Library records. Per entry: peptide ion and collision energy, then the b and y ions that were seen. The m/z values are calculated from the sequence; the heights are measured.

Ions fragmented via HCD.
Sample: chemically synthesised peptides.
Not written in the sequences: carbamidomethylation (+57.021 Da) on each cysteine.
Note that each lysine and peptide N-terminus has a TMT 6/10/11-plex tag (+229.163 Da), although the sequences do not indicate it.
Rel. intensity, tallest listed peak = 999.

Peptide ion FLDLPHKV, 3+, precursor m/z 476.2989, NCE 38
```text
306.705[350] = y3 2+
355.232[250] = y4 2+
377.239[110] = b1
411.774[30] = y5 2+
475.344[539] = y2
476.776[30] = b6 2+
490.323[100] = b2
605.350[999] = b3
612.403[260] = y3
709.456[120] = y4
718.434[340] = b4
815.486[10] = b5
```

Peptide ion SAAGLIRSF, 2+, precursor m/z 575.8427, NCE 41
```text
166.086[110] = y1
253.118[100] = y2
317.202[150] = b1
388.239[130] = b2
409.219[70] = y3
449.787[190] = b7 2+
459.276[190] = b3
493.303[70] = b8 2+
516.298[889] = b4
522.303[30] = y4
629.382[999] = b5
635.388[20] = y5
692.409[80] = y6
742.466[210] = b6
763.446[120] = y7
834.483[150] = y8
```

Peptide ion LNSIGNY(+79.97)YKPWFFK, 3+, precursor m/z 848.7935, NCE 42
```text
343.254[759] = b1
376.276[919] = y1
457.297[639] = b2
477.276[10] = y5 2+
523.344[729] = y2
544.329[689] = b3
655.905[110] = y6 2+
657.413[310] = b4
670.413[599] = y3
714.435[150] = b5
737.437[50] = y7 2+
796.418[180] = b9 2+
828.478[250] = b6
856.492[160] = y4
858.951[30] = y8 2+
915.973[10] = y9 2+
937.984[20] = b11 2+
944.484[50] = y10 2+
953.545[999] = y5
1044.542[10] = y12 2+
1071.507[70] = b7
1234.571[60] = b8
1310.802[30] = y6
```

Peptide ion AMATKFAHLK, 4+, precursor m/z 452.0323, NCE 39
```text
301.207[90] = b1
313.713[180] = y3 2+
376.276[759] = y1
422.766[10] = y5 2+
432.248[140] = b2
439.590[20] = b8 3+
481.299[999] = b5 2+
489.360[799] = y2
503.285[80] = b3
554.833[719] = b6 2+
590.352[689] = b7 2+
601.395[10] = y6 2+
604.333[40] = b4
626.419[150] = y3
651.919[10] = y7 2+
658.881[60] = b8 2+
687.437[10] = y8 2+
697.456[50] = y4
```

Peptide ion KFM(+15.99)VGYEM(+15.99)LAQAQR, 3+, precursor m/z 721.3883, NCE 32
```text
294.218[435] = b1 2+
303.178[145] = y2
367.752[516] = b2 2+
374.215[306] = y3
417.219[32] = y7 2+
441.270[935] = b3 2+
490.804[435] = b4 2+
502.273[403] = y4
519.315[500] = b5 2+
573.310[886] = y5
600.846[580] = b6 2+
665.367[999] = b7 2+
686.394[919] = y6
734.497[129] = b2
738.885[564] = b8 2+
795.427[306] = b9 2+
833.430[242] = y7
894.975[145] = b11 2+
962.472[387] = y8
1125.536[64] = y9
1182.557[306] = y10
1281.626[129] = y11
1329.728[48] = b7
```

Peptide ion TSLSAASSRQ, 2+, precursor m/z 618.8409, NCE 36
```text
147.076[430] = y1
303.178[100] = y2
331.218[470] = b1
390.210[90] = y3
418.250[410] = b2
477.242[90] = y4
531.334[490] = b3
545.806[999] = b9 2+
548.279[140] = y5
618.366[679] = b4
689.403[959] = b5
706.348[549] = y7
760.440[989] = b6
819.432[330] = y8
847.472[569] = b7
906.464[869] = y9
934.504[290] = b8
```

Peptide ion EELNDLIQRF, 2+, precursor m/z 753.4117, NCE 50
```text
166.086[120] = y1
322.187[120] = y2
359.213[579] = b1
450.246[50] = y3
488.255[859] = b2
563.330[40] = y4
601.339[310] = b3
676.414[140] = y5
715.382[210] = b4
830.409[999] = b5
943.493[50] = b6
1018.568[10] = y8
1147.611[10] = y9
```

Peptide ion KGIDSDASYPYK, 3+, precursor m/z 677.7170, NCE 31
```text
294.218[20] = b1 2+
318.700[350] = y3 2+
322.728[20] = b2 2+
376.276[260] = y1
379.270[60] = b3 2+
400.231[70] = y4 2+
436.784[649] = b4 2+
479.266[30] = y6 2+
480.300[30] = b5 2+
537.813[669] = b6 2+
539.339[180] = y2
573.332[240] = b7 2+
587.428[20] = b1
616.848[579] = b8 2+
636.392[999] = y3
698.380[310] = b9 2+
746.906[10] = b10 2+
799.455[70] = y4
828.438[10] = b11 2+
872.561[30] = b4
886.487[50] = y5
957.524[70] = y6
1074.620[30] = b6
1159.583[40] = y8
1232.689[30] = b8
1395.752[10] = b9
```

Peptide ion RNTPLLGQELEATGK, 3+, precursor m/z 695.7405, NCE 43
```text
193.639[120] = b1 2+
250.661[90] = b2 2+
301.185[130] = b3 2+
349.711[170] = b4 2+
376.276[480] = y1
386.271[270] = b1
406.253[569] = b5 2+
433.297[999] = y2
462.795[240] = b6 2+
491.306[290] = b7 2+
500.314[290] = b2
534.345[649] = y3
555.335[440] = b8 2+
601.362[120] = b3
605.382[639] = y4
619.856[190] = b9 2+
676.398[30] = b10 2+
698.415[100] = b4
734.425[380] = y5
776.438[30] = b12 2+
811.499[400] = b5
847.509[130] = y6
924.583[190] = b6
976.551[30] = y7
981.604[340] = b7
1109.663[110] = b8
1238.705[80] = b9
```

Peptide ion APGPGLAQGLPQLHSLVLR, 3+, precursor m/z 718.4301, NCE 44
```text
175.119[210] = y1
288.203[60] = y2
301.207[430] = b1
362.727[40] = y6 2+
387.271[40] = y3
398.260[30] = b2
455.282[400] = b3
500.355[60] = y4
531.825[20] = y9 2+
552.334[20] = b4
587.388[240] = y5
609.356[999] = b5
722.440[380] = b6
724.446[250] = y6
793.477[200] = b7
837.531[170] = y7
921.536[70] = b8
965.589[80] = y8
978.557[140] = b9
1062.642[529] = y9
1091.641[30] = b10
1175.726[20] = y10
1232.747[70] = y11
1360.806[20] = y12
1431.843[20] = y13
```

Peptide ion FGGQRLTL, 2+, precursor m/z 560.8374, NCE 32
```text
132.102[90] = y1
233.150[480] = y2
346.234[30] = y3
377.239[380] = b1
388.224[999] = b5 2+
434.260[180] = b2
444.766[250] = b6 2+
491.282[160] = b3
495.290[569] = b7 2+
502.335[40] = y4
619.340[160] = b4
630.393[10] = y5
687.415[60] = y6
744.436[320] = y7
```

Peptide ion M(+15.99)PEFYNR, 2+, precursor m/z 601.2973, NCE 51
```text
175.119[999] = y1
289.162[140] = y2
377.206[230] = b1
452.225[100] = y3
599.294[350] = y4
603.301[40] = b3
728.336[50] = y5
825.389[210] = y6
```

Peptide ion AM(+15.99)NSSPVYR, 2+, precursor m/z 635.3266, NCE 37
```text
175.119[999] = y1
301.207[285] = b1
534.303[285] = y4
708.367[285] = y6
736.350[428] = b5
822.410[428] = y7
932.471[285] = b7
```